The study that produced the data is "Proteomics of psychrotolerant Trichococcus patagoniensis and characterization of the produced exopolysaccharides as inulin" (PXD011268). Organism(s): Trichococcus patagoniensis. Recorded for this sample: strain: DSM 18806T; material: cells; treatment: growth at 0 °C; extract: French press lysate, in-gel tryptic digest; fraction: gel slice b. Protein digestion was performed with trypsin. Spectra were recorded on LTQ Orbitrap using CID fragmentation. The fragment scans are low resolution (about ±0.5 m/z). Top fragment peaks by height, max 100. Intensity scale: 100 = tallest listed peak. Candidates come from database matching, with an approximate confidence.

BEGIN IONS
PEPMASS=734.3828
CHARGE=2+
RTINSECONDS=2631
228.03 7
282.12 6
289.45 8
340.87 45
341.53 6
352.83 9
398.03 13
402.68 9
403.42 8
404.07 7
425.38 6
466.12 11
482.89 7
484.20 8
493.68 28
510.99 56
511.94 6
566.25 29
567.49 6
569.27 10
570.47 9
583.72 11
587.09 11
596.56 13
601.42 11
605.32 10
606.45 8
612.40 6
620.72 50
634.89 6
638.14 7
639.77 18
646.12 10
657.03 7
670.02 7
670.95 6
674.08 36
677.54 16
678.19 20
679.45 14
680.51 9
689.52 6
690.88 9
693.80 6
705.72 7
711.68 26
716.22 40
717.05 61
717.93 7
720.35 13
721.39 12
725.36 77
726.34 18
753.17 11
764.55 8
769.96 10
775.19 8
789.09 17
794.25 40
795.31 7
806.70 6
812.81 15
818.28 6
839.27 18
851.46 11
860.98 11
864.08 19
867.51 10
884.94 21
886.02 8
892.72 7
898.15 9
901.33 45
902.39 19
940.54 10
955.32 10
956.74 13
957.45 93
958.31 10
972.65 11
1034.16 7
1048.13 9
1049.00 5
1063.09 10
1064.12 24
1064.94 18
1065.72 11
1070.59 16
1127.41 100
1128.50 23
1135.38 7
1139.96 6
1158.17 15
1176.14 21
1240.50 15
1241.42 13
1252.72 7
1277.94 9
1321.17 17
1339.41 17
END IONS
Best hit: NLLGLYDIYNNR (0.99)
Modified residues: none; Elemental formula: C66H102N18O20; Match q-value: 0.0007; Order taken from the database: Y9-R12
Identified fragments:
228.03 → b2
340.87 → b3
398.03 → b4
510.99 → b5
511.94 → b5+i
566.25 → y4
620.72 → y10^2
674.08 → b6
677.54 → y11^2
679.45 → y5
725.36 → precursor-18^2
794.25 → y6
795.31 → y6+i
957.45 → y7
958.31 → y7+i
1070.59 → y8
1127.41 → y9
1128.50 → y9+i
1240.50 → y10
1241.42 → y10+i